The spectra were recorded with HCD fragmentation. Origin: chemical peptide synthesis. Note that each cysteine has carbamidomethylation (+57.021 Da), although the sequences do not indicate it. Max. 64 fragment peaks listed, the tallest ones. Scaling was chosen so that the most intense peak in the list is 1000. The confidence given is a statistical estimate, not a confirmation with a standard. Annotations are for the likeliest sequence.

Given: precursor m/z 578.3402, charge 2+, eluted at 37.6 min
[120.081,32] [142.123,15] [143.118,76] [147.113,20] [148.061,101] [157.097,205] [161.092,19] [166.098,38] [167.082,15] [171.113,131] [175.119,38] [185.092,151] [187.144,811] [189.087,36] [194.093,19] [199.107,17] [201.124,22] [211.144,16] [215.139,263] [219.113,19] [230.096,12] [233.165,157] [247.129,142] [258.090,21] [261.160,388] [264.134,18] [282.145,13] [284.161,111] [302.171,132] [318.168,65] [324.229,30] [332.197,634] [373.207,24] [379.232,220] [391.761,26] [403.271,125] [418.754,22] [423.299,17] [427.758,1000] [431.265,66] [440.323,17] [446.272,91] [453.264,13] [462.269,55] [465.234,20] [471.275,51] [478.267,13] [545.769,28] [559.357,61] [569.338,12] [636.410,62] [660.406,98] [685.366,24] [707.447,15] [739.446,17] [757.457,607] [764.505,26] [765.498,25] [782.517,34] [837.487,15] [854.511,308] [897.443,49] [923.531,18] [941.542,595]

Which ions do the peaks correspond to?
[(175.119, "y1+"), (446.272, "y4+"), (559.357, "y5+"), (660.406, "y6+"), (757.457, "y7+"), (379.232, "y7++"), (854.511, "y8+"), (427.758, "y8++"), (941.542, "y9+"), (471.275, "y9++"), (215.139, "b2+"), (302.171, "b3+"), (739.446, "y7-H2O+"), (837.487, "y8-NH3+"), (418.754, "y8-H2O++"), (923.531, "y9-H2O+"), (462.269, "y9-H2O++"), (284.161, "b3-H2O+"), (478.267, "b5-H2O+"), (187.144, "a2+"), (569.338, "prec-H2O++"), (143.118, "internal LG-CO"), (157.097, "internal SP-CO"), (167.082, "internal SP-H2O"), (171.113, "internal LG"), (185.092, "internal SP"), (199.107, "internal PT"), (201.124, "internal IS"), (264.134, "internal SPP-H2O"), (282.145, "internal SPP"), (373.207, "internal TLGT")]

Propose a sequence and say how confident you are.
TISPPTLGTLR
Certainty: confident, 99%

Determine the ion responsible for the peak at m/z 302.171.
That peak, m/z 302.171, is b3+: the first 3 residues (TIS), charge 1+.